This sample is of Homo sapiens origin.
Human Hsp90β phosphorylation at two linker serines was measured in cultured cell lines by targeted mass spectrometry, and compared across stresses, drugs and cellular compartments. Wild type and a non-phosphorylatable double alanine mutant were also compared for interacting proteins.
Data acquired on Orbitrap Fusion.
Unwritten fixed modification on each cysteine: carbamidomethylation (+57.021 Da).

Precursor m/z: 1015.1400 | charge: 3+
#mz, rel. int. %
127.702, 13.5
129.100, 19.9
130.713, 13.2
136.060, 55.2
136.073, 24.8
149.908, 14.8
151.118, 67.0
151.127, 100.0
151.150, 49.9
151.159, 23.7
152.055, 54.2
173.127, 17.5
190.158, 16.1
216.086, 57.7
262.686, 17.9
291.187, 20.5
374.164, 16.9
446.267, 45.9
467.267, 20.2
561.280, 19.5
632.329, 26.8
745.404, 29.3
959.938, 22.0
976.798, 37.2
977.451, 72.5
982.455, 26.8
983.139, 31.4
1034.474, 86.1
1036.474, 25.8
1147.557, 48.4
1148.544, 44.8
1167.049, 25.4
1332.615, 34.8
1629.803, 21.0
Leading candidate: unidentified